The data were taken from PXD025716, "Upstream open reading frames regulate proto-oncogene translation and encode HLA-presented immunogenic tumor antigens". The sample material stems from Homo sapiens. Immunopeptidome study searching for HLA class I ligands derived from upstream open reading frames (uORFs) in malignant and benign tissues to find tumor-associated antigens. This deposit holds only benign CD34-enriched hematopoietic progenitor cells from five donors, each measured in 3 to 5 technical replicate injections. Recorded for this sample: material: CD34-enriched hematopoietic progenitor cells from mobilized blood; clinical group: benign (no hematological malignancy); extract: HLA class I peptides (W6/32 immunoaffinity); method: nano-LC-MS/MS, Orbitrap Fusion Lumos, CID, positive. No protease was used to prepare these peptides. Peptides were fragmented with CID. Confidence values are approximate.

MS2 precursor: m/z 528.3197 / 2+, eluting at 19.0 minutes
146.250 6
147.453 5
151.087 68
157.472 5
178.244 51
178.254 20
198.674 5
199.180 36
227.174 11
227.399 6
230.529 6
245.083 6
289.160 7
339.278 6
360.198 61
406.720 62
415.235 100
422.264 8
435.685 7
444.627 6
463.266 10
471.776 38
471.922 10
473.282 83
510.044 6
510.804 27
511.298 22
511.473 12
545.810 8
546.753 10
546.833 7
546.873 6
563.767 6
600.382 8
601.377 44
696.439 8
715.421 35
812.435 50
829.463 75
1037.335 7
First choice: LINNKIANR
Assignment confidence: confident, 99%
Monoisotopic mass: 1054.6247 Da
Mass error: +0.1 ppm
Bonds covered: 7 of 8
Species: Homo sapiens
Identified fragments: 289.160: y2+; 360.198: y3+; 473.282: y4+; 601.377: y5+; 715.421: y6+; 829.463: y7+; 415.235: y7++; 471.776: y8++; 227.174: b2+; 696.439: b6+; 812.435: y7-NH3+; 406.720: y7-NH3++; 463.266: y8-NH3++; 199.180: a2+